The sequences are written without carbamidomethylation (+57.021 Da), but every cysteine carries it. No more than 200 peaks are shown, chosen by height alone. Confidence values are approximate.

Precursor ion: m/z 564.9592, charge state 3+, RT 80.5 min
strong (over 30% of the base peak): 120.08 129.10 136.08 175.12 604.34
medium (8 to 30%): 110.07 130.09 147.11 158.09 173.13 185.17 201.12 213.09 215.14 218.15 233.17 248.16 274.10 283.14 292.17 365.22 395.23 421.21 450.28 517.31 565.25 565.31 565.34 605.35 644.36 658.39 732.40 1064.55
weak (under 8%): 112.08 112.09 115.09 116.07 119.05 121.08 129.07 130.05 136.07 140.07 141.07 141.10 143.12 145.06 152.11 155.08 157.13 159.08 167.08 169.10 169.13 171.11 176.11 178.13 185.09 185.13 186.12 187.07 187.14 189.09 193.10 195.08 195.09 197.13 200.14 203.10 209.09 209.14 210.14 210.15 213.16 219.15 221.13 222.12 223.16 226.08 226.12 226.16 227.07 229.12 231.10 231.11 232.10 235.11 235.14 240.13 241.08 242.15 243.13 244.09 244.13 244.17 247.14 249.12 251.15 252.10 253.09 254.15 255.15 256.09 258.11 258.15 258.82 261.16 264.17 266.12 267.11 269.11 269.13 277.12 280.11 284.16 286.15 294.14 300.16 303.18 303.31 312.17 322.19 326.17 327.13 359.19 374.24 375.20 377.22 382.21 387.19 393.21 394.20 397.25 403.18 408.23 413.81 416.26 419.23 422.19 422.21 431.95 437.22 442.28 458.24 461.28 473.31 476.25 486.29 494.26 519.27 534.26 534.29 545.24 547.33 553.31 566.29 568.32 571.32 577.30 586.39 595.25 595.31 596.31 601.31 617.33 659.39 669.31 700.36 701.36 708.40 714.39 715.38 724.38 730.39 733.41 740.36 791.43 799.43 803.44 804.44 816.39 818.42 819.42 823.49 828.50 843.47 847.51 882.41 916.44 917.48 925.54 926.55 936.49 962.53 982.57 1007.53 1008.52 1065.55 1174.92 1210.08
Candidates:
1. FLSGELENAQSTLQR	99%
Mods: none; Molecular formula: C72H117N21O26; Precursor error: +4.7 ppm; Intensity explained: 26%; Protein match: Tetratricopeptide repeat protein 21A (Ttc21a, Q8C0S4); Protein positions: 505-519; Species: Mus musculus; Measured neutral mass: 1691.856 Da; Stretches of unproven order: F1-L2, S3-E5, L6-E7
Peak labels:
- 175.12: y1 +R
- 303.18: y2 +Q
- 416.26: y3 +L
- 517.31: y4 +T
- 604.34: y5 +S
- 732.40: y6 +Q
- 803.44: y7 +A
- 917.48: y8 +N
- 261.16: b2 +FL
- 534.26: b5 +SGE
- 158.09: y1-NH3
- 286.15: y2-NH3
- 714.39: y6-H2O
- 715.38: y6-NH3
- 393.21: y7-H2O++
- 233.17: a2
- 240.13: internal LSG-H2O
- 256.09: internal SGE-H2O
- 258.15: internal LSG
- 274.10: internal SGE
- 300.16: internal GEL
- 387.19: internal LSGE
- 112.09: R-NH3 immonium
- 120.08: F immonium
- 121.08: F immonium M+1
- 605.35: y5 M+1
- 733.41: y6 M+1
- 804.44: y7 M+1

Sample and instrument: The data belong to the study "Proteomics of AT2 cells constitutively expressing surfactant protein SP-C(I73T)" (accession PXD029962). Sample: Mus musculus. Proteomic comparison of isolated lung alveolar type 2 cells from postnatal day 21 mice. Mice carry the surfactant protein C I73T knock-in mutation, with or without AT2-specific Emc3 deletion, and are compared with controls. The aim is to see how Emc3 loss changes the proteome altered by the mutation. Experimental condition: strain: C57BL/6J; material: isolated lung alveolar type 2 cells; genotype: wild type (WT/CreERT). Enzyme used for proteolysis: trypsin. Precursors were fragmented using HCD; instrument: Q Exactive HF.